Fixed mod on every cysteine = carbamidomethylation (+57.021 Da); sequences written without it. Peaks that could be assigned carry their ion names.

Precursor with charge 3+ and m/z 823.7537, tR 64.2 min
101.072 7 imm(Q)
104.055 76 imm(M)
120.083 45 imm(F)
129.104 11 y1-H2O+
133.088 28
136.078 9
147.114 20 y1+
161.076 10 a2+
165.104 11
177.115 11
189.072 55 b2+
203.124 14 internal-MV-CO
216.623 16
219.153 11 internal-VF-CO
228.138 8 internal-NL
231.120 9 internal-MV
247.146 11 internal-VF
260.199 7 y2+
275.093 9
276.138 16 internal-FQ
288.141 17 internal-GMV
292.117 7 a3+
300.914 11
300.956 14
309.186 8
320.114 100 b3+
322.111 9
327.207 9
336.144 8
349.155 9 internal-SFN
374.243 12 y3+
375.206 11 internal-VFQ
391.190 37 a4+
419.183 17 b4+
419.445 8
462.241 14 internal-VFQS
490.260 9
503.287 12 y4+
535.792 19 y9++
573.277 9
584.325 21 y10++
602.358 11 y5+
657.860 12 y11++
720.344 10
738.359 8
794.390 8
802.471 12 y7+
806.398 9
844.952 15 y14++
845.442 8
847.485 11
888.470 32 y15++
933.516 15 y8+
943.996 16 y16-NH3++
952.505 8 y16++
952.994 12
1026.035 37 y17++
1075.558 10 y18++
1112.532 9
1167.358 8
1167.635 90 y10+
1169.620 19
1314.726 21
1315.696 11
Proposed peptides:
- MGMVFQSFNLFPHMTVVENLK, 99%
Chemical formula: C113H173N27O29S3
Theoretical neutral mass: 2468.2055 Da
Error: +13.7 ppm
Share of listed intensity explained: 73%
Source protein: Amino acid ABC transporter ATP-binding protein (RAK27_05965, A0AAW9K379)
Position in protein: 80-100

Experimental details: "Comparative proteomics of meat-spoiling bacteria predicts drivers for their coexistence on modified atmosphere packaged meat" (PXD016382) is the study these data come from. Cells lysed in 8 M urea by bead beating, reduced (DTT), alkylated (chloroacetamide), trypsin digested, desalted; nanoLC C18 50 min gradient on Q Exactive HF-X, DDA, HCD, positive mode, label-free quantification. The protease used was trypsin. Instrument: Q Exactive HF-X (fragmentation by HCD).